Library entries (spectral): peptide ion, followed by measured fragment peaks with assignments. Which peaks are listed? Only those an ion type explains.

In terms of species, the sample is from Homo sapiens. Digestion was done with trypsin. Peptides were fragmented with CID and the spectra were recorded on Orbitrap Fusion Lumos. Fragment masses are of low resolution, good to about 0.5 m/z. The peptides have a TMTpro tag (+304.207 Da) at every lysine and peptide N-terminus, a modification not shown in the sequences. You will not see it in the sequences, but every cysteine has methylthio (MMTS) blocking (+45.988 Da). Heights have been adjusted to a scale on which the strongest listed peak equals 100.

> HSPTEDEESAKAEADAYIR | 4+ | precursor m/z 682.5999
m/z 442.32, intensità 39.1 [b1+];
m/z 451.27, intensità 24.5 [y3+];
m/z 486.38, intensità 36.9 [b6++];
m/z 522.33, intensità 37.1 [y4+];
m/z 529.36, intensità 40.9 [b2+];
m/z 550.86, intensità 68.1 [b7++];
m/z 607.38, intensità 96.1 [b11+++];
m/z 615.38, intensità 96.8 [b8++];
m/z 637.52, intensità 38.7 [y5+];
m/z 658.74, intensità 29.4 [b9++];
m/z 670.72, intensità 49.7 [y9++];
m/z 694.43, intensità 20.0 [b10++];
m/z 706.58, intensità 65.1 [y10++];
m/z 708.34, intensità 48.0 [y6+];
m/z 709.28, intensità 21.5 [y6+ M+1];
m/z 733.91, intensità 50.1 [y17+++];
m/z 749.98, intensità 100.0 [y11++];
m/z 814.40, intensità 74.8 [y12++ or b17+++];
m/z 837.44, intensità 23.3 [y7+];
m/z 879.01, intensità 50.4 [y13++];
m/z 908.47, intensità 55.0 [y8+];
m/z 909.46, intensità 20.6 [y8+ M+1];
m/z 936.44, intensità 32.2 [y14++]
Match confidence: 99%

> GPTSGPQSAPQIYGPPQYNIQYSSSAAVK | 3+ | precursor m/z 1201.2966
m/z 451.33, intensità 12.0 [y1+];
m/z 550.41, intensità 9.2 [y2+];
m/z 621.37, intensità 7.3 [y3+];
m/z 647.47, intensità 2.7 [b4+];
m/z 704.46, intensità 3.9 [b5+];
m/z 866.56, intensità 4.7 [y6+];
m/z 929.57, intensità 6.9 [b7+];
m/z 953.57, intensità 15.1 [y7+];
m/z 954.57, intensità 3.1 [y7+ M+1];
m/z 979.15, intensità 49.9 [y15++];
m/z 1007.66, intensità 62.0 [y16++];
m/z 1016.58, intensità 7.7 [b8+];
m/z 1066.28, intensità 3.7 [b18++];
m/z 1069.60, intensità 6.2 [b9-H2O+];
m/z 1087.60, intensità 73.8 [b9+];
m/z 1088.90, intensità 38.7 [y17++];
m/z 1116.60, intensità 4.0 [y8+];
m/z 1117.48, intensità 2.4 [y8+ M+1];
m/z 1145.82, intensità 11.7 [y18++];
m/z 1179.83, intensità 13.2 [b20++];
m/z 1243.71, intensità 3.7 [b21++];
m/z 1244.71, intensità 8.6 [y9+];
m/z 1245.57, intensità 3.5 [y9+ M+1];
m/z 1258.39, intensità 100.0 [y20++];
m/z 1293.87, intensità 16.8 [y21++];
m/z 1312.78, intensità 7.1 [b11+];
m/z 1313.75, intensità 3.1 [b11+ M+1];
m/z 1325.25, intensità 14.5 [b22++];
m/z 1337.52, intensità 8.7 [y22++];
m/z 1425.73, intensità 32.1 [b12+];
m/z 1426.74, intensità 11.9 [b12+ M+1];
m/z 1471.77, intensità 5.9 [y11+];
m/z 1472.73, intensità 3.9 [y11+ M+1];
m/z 1482.41, intensità 7.3 [b26-H2O++];
m/z 1526.98, intensità 8.3 [b27++];
m/z 1576.57, intensità 18.1 [b28++];
m/z 1588.79, intensità 45.3 [b13+];
m/z 1589.77, intensità 16.8 [b13+ M+1];
m/z 1621.07, intensità 3.8 [y28++];
m/z 1645.84, intensità 18.0 [b14+];
m/z 1646.82, intensità 14.0 [b14+ M+1];
m/z 1957.02, intensità 3.2 [y15+]
Match confidence: 99%

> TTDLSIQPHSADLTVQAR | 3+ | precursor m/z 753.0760
m/z 598.10, intensità 100.0 [y11++];
m/z 622.32, intensità 42.7 [b3+];
m/z 623.35, intensità 15.3 [b3+ M+1];
m/z 687.43, intensità 65.4 [y6+];
m/z 719.41, intensità 15.2 [b11-H2O++];
m/z 735.43, intensità 39.0 [b4+];
m/z 736.40, intensità 14.9 [b4+ M+1];
m/z 747.24, intensità 23.0 [p-H2O+++];
m/z 786.09, intensità 28.2 [b12++];
m/z 802.46, intensità 15.0 [y7+];
m/z 803.49, intensità 9.9 [y7+ M+1];
m/z 804.45, intensità 33.9 [b5-H2O+];
m/z 805.42, intensità 10.7 [b5-H2O+ M+1];
m/z 818.76, intensità 27.7 [y15++];
m/z 822.40, intensità 31.6 [b5+];
m/z 823.40, intensità 16.2 [b5+ M+1];
m/z 873.45, intensità 20.8 [y8+];
m/z 917.56, intensità 11.0 [y17-H2O++ or b6-H2O+];
m/z 935.54, intensità 32.1 [b6+];
m/z 936.50, intensità 14.4 [b6+ M+1];
m/z 942.47, intensità 12.3 [b15++ or y9-H2O+];
m/z 960.48, intensità 50.6 [y9+];
m/z 961.43, intensità 32.0 [y9+ M+1];
m/z 1042.12, intensità 16.3 [b17++];
m/z 1063.57, intensità 89.4 [b7+];
m/z 1064.56, intensità 46.0 [b7+ M+1];
m/z 1097.61, intensità 13.1 [y10+];
m/z 1194.60, intensità 70.7 [y11+];
m/z 1195.59, intensità 44.7 [y11+ M+1]
Match confidence: 99%